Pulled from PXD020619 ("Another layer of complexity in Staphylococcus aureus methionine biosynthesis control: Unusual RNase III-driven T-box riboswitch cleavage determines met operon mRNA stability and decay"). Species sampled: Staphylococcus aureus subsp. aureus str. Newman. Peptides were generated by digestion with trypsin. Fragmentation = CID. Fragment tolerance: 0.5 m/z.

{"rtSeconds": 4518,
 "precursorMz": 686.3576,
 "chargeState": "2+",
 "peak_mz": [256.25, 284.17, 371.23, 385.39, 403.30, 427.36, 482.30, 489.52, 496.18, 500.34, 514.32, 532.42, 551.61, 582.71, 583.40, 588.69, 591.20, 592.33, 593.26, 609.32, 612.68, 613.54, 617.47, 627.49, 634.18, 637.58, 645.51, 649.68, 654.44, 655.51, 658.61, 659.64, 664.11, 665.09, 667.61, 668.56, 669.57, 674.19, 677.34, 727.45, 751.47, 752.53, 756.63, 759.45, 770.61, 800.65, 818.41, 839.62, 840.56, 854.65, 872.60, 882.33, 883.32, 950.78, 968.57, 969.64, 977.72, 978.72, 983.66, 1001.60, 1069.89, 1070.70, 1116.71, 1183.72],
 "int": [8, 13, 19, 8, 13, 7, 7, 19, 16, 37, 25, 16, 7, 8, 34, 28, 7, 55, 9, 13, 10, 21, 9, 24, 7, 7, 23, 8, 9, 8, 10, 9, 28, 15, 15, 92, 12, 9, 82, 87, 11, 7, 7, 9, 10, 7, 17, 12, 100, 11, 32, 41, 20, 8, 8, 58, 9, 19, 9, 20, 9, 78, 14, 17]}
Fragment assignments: 256.25 = y2, 371.23 = y3, 500.34 = y4, 613.54 = y5, 727.45 = y6, 840.56 = y7, 969.64 = y8, 1070.70 = y9, 1183.72 = y10, 592.33 = y10 2+, 403.30 = b4, 532.42 = b5, 645.51 = b6, 759.45 = b7, 872.60 = b8, 1001.60 = b9, 1116.71 = b10, 482.30 = y4-H2O, 634.18 = y11-H2O 2+, 284.17 = b3-H2O, 385.39 = b4-H2O, 514.32 = b5-H2O, 627.49 = b6-H2O, 854.65 = b8-H2O, 983.66 = b9-H2O, 617.47 = a6, 677.34 = precursor-H2O 2+
Peptide matches:
1) STLTEINIEDTK(+8): very strong
Mods: a heavy SILAC label on K12
Precursor error: -1.0 ppm
Matched intensity: 59%
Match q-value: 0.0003
Protein: Biotin carboxyl carrier protein of acetyl-CoA carboxylase (accB, A0A0H3K8R5)
Position in protein: 16-27
Neutral mass: 1370.701 Da